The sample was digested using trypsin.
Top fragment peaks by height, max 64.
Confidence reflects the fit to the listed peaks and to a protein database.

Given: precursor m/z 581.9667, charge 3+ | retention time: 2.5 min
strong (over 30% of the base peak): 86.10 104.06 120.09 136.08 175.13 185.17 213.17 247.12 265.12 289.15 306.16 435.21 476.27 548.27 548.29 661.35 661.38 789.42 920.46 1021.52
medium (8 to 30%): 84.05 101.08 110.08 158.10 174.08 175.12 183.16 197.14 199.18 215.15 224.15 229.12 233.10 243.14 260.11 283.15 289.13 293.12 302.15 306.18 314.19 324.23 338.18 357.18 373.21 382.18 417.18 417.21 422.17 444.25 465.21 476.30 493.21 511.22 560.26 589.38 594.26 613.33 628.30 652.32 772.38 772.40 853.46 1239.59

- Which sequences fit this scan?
  IVEYFATMQLLEMR
Posterior probability: 99%
Other candidates: none found

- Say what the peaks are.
  y1 (175.12), y2-NH3 (289.13), y2 (306.16), y3 (435.21), y4 (548.29), y6-NH3 (772.40), y6 (789.42), y7 (920.46), y8 (1021.52)

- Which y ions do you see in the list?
  y1, y2, y3, y4, y6, y7 and y8.

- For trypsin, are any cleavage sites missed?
  No missed cleavages.

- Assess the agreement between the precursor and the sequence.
  The m/z calculates to 581.9651, so the error is +2.7 ppm.

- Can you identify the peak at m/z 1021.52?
  m/z 1021.52 is assigned as y8, that is, the last 8 residues (TMQLLEMR), charge 1+.